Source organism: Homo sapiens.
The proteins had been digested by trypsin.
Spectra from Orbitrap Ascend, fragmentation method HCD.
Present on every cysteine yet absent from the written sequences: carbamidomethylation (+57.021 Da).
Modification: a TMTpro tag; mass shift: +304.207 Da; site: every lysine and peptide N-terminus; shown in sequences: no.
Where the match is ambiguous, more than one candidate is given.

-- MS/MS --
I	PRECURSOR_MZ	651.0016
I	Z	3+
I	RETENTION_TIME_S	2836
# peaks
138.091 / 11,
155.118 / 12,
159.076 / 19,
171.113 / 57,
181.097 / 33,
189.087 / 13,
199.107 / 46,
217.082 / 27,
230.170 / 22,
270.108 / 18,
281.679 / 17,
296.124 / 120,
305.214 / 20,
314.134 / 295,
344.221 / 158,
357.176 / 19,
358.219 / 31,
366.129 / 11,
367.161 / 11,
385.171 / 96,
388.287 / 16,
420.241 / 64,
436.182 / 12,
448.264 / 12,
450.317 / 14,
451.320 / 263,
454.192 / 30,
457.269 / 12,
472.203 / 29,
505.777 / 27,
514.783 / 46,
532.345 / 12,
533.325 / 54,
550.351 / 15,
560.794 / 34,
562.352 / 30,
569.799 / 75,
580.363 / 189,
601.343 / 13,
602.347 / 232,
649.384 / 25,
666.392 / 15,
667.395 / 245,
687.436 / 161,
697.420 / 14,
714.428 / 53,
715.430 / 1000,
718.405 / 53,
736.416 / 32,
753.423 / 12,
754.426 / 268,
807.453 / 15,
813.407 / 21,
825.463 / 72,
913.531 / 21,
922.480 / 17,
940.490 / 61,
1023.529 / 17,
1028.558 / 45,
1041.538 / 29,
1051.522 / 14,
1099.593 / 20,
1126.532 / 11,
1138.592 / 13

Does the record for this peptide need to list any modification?
Yes, modified as follows: phosphorylation on S3.

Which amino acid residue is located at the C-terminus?
It is lysine (K).

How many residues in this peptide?
12 residues long.

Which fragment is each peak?
451.320 is y1 +K; 580.363 is y2 +E; 667.395 is y3 +S; 754.426 is y4 +S; 825.463 is y5 +A; 940.490 is y6 +D; 1041.538 is y7 +T; 1138.592 is y8 +P; 569.799 is y8++; 420.241 is b1 +D; 533.325 is b2 +L; 813.407 is b4 +S(+79.97)I; 1126.532 is b7 +PTD; 562.352 is y2-H2O; 281.679 is y2-H2O++; 649.384 is y3-H2O; 736.416 is y4-H2O; 807.453 is y5-H2O; 922.480 is y6-H2O; 1023.529 is y7-H2O; 560.794 is y8-H2O++; 602.347 is b3-H3PO4; 715.430 is b4-H3PO4; 913.531 is b6-H3PO4; 1028.558 is b7-H3PO4; 1099.593 is b8-H3PO4; 159.076 is internal AS; 171.113 is internal PT-CO; 181.097 is internal PT-H2O; 189.087 is internal TD-CO; 199.107 is internal PT; 217.082 is internal TD; 296.124 is internal PTD-H2O; 314.134 is internal PTD; 385.171 is internal PTDA; 472.203 is internal PTDAS; 305.214 is tag ion

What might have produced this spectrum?
DLS(+79.97)IPTDASSEK
Assignment confidence: secure, 99%

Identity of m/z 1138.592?
At m/z 1138.592: y8, corresponding to the last 8 residues (PTDASSEK), charge 1+.

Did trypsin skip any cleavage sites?
No.

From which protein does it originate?
Microtubule-associated protein 2 (MAP2, P11137), residues 1003 to 1014.

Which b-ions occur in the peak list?
b1, b2, b4 and b7.